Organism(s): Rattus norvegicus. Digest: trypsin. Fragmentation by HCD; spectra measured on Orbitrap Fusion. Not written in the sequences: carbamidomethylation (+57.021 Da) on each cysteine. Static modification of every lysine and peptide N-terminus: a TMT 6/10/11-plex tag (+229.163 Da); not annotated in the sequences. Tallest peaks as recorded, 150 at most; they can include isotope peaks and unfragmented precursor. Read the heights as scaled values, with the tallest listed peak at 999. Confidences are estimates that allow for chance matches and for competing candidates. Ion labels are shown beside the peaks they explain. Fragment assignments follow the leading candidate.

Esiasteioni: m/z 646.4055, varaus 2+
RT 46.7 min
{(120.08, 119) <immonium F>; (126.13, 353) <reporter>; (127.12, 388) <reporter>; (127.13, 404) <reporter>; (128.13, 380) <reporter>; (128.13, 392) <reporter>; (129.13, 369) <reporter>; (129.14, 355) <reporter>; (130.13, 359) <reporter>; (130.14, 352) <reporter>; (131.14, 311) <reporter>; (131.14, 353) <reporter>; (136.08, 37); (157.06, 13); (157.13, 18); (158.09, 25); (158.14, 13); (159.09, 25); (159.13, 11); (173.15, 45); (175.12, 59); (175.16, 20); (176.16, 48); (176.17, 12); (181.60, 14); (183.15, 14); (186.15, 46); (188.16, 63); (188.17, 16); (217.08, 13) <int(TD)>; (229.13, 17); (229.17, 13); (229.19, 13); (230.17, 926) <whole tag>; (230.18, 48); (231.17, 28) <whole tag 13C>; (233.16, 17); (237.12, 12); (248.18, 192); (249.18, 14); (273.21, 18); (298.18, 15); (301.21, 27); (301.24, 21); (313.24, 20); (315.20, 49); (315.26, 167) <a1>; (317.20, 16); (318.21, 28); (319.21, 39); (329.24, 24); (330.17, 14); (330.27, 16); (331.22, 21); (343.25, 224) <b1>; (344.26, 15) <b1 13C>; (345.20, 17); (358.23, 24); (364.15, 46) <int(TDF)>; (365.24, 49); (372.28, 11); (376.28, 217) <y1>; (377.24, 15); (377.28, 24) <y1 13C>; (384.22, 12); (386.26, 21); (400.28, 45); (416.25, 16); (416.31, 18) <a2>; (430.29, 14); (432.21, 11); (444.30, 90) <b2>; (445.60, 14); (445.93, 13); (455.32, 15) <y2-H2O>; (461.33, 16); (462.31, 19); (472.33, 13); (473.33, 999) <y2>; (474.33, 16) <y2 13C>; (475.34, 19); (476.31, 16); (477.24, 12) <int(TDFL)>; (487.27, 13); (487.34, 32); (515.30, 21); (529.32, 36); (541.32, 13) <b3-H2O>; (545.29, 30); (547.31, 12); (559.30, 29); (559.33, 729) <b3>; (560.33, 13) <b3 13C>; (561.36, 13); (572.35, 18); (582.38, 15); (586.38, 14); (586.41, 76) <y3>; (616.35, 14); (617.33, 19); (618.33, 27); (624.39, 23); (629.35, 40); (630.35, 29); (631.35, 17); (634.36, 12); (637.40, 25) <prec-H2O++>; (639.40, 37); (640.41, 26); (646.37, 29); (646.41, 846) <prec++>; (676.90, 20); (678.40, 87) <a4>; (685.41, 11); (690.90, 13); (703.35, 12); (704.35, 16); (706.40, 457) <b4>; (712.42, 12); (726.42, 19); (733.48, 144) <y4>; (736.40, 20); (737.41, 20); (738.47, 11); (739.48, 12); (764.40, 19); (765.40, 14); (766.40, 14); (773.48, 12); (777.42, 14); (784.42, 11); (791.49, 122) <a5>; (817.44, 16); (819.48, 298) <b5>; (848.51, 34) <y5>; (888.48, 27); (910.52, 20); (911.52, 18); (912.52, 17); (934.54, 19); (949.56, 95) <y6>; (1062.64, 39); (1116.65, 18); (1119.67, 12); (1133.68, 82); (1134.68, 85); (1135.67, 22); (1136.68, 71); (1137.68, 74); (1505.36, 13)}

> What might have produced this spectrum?
- LTDFLPK	99%

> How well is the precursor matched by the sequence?
Calculated m/z: 646.4049; error: +0.9 ppm.

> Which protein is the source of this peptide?
Ubiquitin carboxyl-terminal hydrolase 25 (Usp25, A0A8I5ZPF8), residues 1075 to 1081.